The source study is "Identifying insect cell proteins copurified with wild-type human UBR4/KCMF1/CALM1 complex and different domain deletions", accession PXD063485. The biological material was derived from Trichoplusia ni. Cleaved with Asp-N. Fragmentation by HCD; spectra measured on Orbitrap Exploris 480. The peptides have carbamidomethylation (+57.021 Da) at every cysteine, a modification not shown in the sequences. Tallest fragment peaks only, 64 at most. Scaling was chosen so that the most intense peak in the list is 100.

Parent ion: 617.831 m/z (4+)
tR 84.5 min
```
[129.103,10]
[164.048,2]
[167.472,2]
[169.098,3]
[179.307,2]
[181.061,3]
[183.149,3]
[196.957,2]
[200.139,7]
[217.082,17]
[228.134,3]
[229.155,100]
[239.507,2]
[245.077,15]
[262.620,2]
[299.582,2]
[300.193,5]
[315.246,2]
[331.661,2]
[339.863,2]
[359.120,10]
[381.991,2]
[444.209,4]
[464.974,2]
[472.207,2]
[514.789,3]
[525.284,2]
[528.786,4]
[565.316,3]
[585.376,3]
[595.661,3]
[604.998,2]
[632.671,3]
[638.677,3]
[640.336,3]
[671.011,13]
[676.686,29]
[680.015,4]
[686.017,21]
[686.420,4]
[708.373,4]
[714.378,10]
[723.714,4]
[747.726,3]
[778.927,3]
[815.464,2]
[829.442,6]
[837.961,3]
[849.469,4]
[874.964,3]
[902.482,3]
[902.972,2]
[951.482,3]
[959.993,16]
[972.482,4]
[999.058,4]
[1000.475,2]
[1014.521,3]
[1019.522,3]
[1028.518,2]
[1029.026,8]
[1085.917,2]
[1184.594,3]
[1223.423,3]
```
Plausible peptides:
  DENIKTKNITEKIEFDHLAPL [confident]
Molecular formula: C110H178N28O36
Calculated monoisotopic mass: 2467.2959 Da
Share of listed intensity explained: 58%
Backbone bonds with an ion: 10 of 20
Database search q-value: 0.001
Measured neutral mass: 2467.295 Da
Cleavage: one end was not made by the enzyme
Order not fixed by the main ion series: D1-E2, K5-K7, N8-I9, T10-F15, P20-L21
Peak assignments:
```
[129.103,10] ?
[164.048,2] ?
[167.472,2] ?
[169.098,3] internal AP
[179.307,2] ?
[181.061,3] ?
[183.149,3] ?
[196.957,2] ?
[200.139,7] internal NI-CO
[217.082,17] a2
[228.134,3] internal NI
[229.155,100] y2
[239.507,2] ?
[245.077,15] b2
[262.620,2] ?
[299.582,2] ?
[300.193,5] y3
[315.246,2] ?
[331.661,2] ?
[339.863,2] ?
[359.120,10] b3
[381.991,2] ?
[444.209,4] a4
[464.974,2] ?
[472.207,2] b4
[514.789,3] ?
[525.284,2] ?
[528.786,4] b9 2+
[565.316,3] ?
[585.376,3] ?
[595.661,3] ?
[604.998,2] ?
[632.671,3] ?
[638.677,3] ?
[640.336,3] b16 3+
[671.011,13] ?
[676.686,29] ?
[680.015,4] ?
[686.017,21] b17 3+
[686.420,4] ?
[708.373,4] ?
[714.378,10] ?
[723.714,4] b18 3+
[747.726,3] ?
[778.927,3] ?
[815.464,2] ?
[829.442,6] b7
[837.961,3] ?
[849.469,4] ?
[874.964,3] ?
[902.482,3] b15 2+
[902.972,2] ?
[951.482,3] b16-NH3 2+
[959.993,16] b16 2+
[972.482,4] ?
[999.058,4] y17 2+
[1000.475,2] ?
[1014.521,3] ?
[1019.522,3] b17-H2O 2+
[1028.518,2] b17 2+
[1029.026,8] ?
[1085.917,2] ?
[1184.594,3] ?
[1223.423,3] ?
```